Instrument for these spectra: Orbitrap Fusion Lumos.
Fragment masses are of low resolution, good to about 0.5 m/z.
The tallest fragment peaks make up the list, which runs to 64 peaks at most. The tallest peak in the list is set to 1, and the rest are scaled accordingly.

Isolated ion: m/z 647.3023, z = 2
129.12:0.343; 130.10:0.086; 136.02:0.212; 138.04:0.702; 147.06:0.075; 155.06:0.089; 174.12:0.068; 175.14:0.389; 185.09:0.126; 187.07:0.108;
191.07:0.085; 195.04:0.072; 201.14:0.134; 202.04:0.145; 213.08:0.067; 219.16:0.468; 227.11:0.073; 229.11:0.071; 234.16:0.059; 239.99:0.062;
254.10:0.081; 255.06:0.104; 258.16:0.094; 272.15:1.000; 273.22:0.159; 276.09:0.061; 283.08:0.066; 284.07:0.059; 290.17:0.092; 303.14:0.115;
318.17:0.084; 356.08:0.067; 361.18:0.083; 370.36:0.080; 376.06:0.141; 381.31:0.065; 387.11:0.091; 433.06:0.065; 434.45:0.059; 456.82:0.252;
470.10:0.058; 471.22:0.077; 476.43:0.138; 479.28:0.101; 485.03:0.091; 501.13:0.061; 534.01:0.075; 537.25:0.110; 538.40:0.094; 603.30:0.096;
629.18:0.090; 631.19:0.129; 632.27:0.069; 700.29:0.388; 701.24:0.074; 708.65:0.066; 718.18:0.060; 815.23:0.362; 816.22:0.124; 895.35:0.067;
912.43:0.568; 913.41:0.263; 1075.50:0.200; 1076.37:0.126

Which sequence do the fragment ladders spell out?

In neutral form, the 2+ precursor at m/z 647.3023 has a mass of 1292.590 Da.

Reading from the C-terminal end, the y series starts at water plus a proton (19.018):
y1 175.14: +156.12 = R
y2 303.14: +128.00 = K/Q
y? 537.25: +234.11 = a gap (residues unknown)
y? 700.29: +163.04 = Y
y? 815.23: +114.94 = D
y? 912.43: +97.20 = P
y? 1075.50: +163.07 = Y
Intact peptide (MH+) less the final y ion: 218.10 = maybe A + F, or A + M(+15.99), or C + D, or M + S; order not shown

Beginning at a proton (1.007), read the b ions from the N-terminus:
b2 219.16: +218.15 = maybe A + F, or A + M(+15.99), or C + D, or M + S; order not shown
b4 479.28: +260.12 = maybe E + M, or F + L/I, or L/I + M(+15.99), or P + Y; order not shown

These steps get as far as [gap 218.15]YPDY[gap 234.11](K/Q)R, leaving the gaps open.

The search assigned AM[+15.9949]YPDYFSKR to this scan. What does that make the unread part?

The gap of 218.15 is AM[+15.9949], calculated 218.073.
The gap of 234.11 is FS, calculated 234.100.
The whole peptide comes to 1292.586 Da, against 1292.590 measured.

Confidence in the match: 0.99
Fragment matches: 136.02 immonium Y, 175.14 y1, 191.07 a2, 201.14 b2-H2O, 202.04 b2-NH3, 219.16 b2, 303.14 y2, 456.82 y7++, 479.28 b4, 537.25 y4, 700.29 y5, 701.24 y5 iso1, 815.23 y6, 816.22 y6 iso1, 895.35 y7-NH3, 912.43 y7, 913.41 y7 iso1, 1075.50 y8, 1076.37 y8 iso1